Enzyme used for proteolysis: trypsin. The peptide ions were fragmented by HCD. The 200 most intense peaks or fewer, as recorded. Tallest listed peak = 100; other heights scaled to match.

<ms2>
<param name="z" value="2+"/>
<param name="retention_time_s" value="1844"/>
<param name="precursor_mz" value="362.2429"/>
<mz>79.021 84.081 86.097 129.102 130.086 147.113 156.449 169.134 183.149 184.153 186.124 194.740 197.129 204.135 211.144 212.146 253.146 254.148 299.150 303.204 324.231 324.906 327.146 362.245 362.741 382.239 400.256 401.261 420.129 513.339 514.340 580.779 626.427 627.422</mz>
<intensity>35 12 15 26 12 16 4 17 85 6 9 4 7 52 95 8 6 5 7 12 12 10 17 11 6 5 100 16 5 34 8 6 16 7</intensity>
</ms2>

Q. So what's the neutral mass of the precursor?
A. Multiplying (m/z − 1.00728) by 2 gives a neutral mass of 722.471 Da.

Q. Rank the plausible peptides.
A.
#1 PLIPVGK | 0.99

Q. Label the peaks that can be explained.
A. 84.081: imm(K-NH3), 86.097: imm(L/I), 129.102: y1-H2O, 130.086: y1-NH3, 147.113: y1, 169.134: internal PV-CO, 183.149: a2, 184.153: a2 iso1, 186.124: y2-H2O, 197.129: internal PV, 204.135: y2, 211.144: b2, 212.146: b2 iso1, 303.204: y3, 324.231: b3, 362.245: parent 2+, 400.256: y4, 401.261: y4 iso1, 513.339: y5, 514.340: y5 iso1, 626.427: y6

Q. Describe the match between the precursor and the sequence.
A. Error in ppm: +3.0 (calculated m/z 362.2418).

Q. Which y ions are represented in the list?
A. y1, y2, y3, y4, y5 and y6.